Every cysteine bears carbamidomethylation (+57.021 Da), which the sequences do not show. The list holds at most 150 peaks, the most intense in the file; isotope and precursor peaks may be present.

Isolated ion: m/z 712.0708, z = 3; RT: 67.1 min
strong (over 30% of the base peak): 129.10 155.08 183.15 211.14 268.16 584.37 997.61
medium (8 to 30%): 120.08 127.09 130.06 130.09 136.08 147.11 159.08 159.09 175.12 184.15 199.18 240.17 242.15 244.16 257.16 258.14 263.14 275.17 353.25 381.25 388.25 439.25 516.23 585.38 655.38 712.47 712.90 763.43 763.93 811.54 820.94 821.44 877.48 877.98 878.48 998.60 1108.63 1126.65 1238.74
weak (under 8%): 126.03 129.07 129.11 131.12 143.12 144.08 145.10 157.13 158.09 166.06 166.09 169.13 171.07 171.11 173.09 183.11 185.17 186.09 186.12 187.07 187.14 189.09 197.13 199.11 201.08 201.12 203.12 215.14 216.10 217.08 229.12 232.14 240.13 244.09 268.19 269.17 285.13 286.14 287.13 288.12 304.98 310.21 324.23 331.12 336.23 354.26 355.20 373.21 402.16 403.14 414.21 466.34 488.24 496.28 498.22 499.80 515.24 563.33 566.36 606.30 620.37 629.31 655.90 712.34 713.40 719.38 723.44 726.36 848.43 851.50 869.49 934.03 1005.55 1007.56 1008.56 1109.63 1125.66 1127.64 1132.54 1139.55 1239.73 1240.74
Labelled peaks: y1 +K 147.11 | y2 +Q 275.17 | y3 +L 388.25 | y4(2+) +V 244.16 | y5 +P 584.37 | y7 +VK 811.54 | y9 +GE 997.61 | y10 +Q 1125.66 | y10(2+) 563.33 | y11 +L 1238.74 | y14(2+) +TN[Deamidated]A 763.43 | y15(2+) +D 820.94 | y16(2+) +L 877.48 | y17(2+) +I 934.03 | b2 +IG 171.11 | b3 +P 268.16 | b4 +I 381.25 | y1-H2O 129.10 | y1-NH3 130.09 | y2-H2O 257.16 | y2-NH3 258.14 | y10-NH3 1108.63 | a2 143.12 | a3 240.17 | a4 353.25 | GEV internal 286.14 | TN[Deamidated]A internal 288.12 | PVL internal 310.21 | PIL internal 324.23 | DTN[Deamidated]A internal 403.14 | PILD internal 439.25 | b3+i 269.17 | a4+i 354.26 | y5+i 585.38 | y14(2+)+i 763.93 | y16(2+)+i 877.98 | y16(2+)+2i 878.48 | y10-NH3+i 1109.63
Assignment: IGPILDTN[Deamidated]ALQGEVKPVLQK
Confidence in the match: probable, 95%
Next best: none
Formula: C96H164N24O30 | Theoretical neutral mass: 2133.2045 Da | Error: -6.5 ppm | Bonds covered: 14 of 19 | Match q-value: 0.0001 | From protein: Serine/threonine-protein phosphatase 2A 65 kDa regulatory subunit A beta isoform (Ppp2r1b, Q7TNP2) | Location: 559-578 | Precursor neutral mass: 2133.191 Da | Residues whose order the peaks leave open: I1-G2, T7-A9, G12-E13, V14-K15

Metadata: Species: Mus musculus. Experimental condition: material: male germ cells; fraction: fraction 3. Digested with trypsin. Mass spectrometer Q Exactive HF, fragmentation HCD.